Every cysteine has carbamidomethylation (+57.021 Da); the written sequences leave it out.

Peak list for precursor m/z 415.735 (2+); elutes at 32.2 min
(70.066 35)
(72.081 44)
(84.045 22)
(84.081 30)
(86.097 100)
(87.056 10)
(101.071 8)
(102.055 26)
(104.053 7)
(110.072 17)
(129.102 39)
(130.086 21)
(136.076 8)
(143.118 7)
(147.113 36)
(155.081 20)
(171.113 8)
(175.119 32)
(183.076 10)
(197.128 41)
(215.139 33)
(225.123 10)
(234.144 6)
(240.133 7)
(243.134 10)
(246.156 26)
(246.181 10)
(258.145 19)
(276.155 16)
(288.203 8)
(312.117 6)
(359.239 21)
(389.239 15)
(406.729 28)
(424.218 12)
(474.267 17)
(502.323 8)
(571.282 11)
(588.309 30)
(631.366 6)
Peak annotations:
147.113	y1 +K
276.155	y2 +E
389.239	y3 +L
502.323	y4 +L
631.366	y5 +E
129.102	y1-18
130.086	y1-17
258.145	y2-18
183.076	b2-17
312.117	b3-17
424.218	b4-18
101.071	a1
406.729	parent-18^2+
84.045	E-18 immonium
84.081	K-17 immonium
86.097	L/I immonium
102.055	E immonium
Assignment: QAELLEK
Certainty: almost certain
Formula: C36H63N9O13; Share of listed intensity explained: 49%; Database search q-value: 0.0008; Precursor neutral mass: 829.455 Da; Order not fixed by the main ion series: Q1-A2

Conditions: Sample source (organism): Mus musculus. Sample conditions: material: whole brain; genotype: microglia-specific Grb2 knockout (Cx3cr1-Cre Grb2 fl/fl); health: hydrocephalus. Enzyme used for proteolysis: trypsin. Spectra were recorded on Q Exactive Plus using HCD fragmentation.